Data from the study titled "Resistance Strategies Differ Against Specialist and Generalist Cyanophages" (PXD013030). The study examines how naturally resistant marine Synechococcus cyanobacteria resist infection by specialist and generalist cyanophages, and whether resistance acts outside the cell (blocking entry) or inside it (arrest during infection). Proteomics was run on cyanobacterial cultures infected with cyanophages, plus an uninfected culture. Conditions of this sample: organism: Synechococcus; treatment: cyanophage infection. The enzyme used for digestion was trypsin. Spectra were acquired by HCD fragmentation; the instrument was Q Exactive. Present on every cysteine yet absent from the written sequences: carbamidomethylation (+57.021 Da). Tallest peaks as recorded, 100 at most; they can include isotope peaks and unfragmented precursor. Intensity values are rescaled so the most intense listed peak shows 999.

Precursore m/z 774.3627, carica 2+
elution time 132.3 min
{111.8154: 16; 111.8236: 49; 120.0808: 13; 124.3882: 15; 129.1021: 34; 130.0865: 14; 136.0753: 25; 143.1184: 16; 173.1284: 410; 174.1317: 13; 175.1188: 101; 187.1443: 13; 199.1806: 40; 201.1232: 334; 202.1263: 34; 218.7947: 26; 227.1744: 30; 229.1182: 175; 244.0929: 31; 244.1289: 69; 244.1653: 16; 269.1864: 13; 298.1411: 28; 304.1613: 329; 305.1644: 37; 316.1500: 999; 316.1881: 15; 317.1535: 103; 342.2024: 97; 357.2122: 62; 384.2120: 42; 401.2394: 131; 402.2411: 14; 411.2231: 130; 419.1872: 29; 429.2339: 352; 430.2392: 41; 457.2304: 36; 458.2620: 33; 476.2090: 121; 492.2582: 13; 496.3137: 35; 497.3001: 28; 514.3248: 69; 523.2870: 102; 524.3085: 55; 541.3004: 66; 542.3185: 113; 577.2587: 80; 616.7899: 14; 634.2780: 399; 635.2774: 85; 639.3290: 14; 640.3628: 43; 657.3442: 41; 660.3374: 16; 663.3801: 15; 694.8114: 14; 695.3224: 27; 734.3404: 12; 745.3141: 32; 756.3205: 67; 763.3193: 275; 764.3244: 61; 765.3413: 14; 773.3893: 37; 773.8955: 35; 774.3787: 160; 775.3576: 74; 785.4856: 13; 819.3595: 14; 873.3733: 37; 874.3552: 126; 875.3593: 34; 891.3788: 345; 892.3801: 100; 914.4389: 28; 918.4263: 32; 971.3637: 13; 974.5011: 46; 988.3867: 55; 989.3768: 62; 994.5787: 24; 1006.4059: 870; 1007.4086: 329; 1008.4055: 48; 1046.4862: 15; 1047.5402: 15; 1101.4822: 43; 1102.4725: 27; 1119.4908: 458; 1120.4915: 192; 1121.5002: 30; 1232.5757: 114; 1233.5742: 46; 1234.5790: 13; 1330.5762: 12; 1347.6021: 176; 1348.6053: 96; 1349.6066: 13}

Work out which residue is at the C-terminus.
It is arginine (R).

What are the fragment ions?
y1 +R = 175.1188, y2 +E = 304.1613, y3 +D = 419.1872, y4 +G = 476.2090, y5 +T = 577.2587, y6 +G = 634.2780, y7 +E = 763.3193, y8 +Q = 891.3788, y9 +D = 1006.4059, y10 +L = 1119.4908, y11 +L = 1232.5757, y11++ = 616.7899, y12 +D = 1347.6021, b2 +SL = 201.1232, b3 +D = 316.1500, b4 +L = 429.2339, b5 +L = 542.3185, b6 +D = 657.3442, b8 +QE = 914.4389, y7-H2O = 745.3141, y8-H2O = 873.3733, y8-NH3 = 874.3552, y9-H2O = 988.3867, y9-NH3 = 989.3768, y10-H2O = 1101.4822, y12-NH3 = 1330.5762, b3-H2O = 298.1411, b4-H2O = 411.2231, b5-H2O = 524.3085, b6-H2O = 639.3290, a2 = 173.1284, a4 = 401.2394, a5 = 514.3248, int(LL-CO) = 199.1806, int(LL) = 227.1744, int(LD) = 229.1182, int(DQ) = 244.0929, int(LDL) = 342.2024, int(DLLD) = 457.2304, a2 13C = 174.1317, b2 13C = 202.1263, y2 13C = 305.1644, b3 13C = 317.1535, a4 13C = 402.2411, b4 13C = 430.2392, y6 13C = 635.2774, y7 13C = 764.3244, y8-NH3 13C = 875.3593, y8 13C = 892.3801, y9 13C = 1007.4086, y9 13C2 = 1008.4055, y10 13C = 1120.4915, y10 13C2 = 1121.5002, y11 13C = 1233.5742, y11 13C2 = 1234.5790, y12 13C = 1348.6053, y12 13C2 = 1349.6066

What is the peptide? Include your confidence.
* SLDLLDQEGTGDER	firm, 99%

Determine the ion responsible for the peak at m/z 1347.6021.
The signal at m/z 1347.6021 is annotated y12: the last 12 residues (DLLDQEGTGDER), charge 1+.

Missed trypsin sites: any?
Missed sites: 0.

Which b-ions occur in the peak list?
b2, b3, b4, b5, b6 and b8.

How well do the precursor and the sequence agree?
The calculated value is m/z 774.3628, and the resulting error is -0.2 ppm.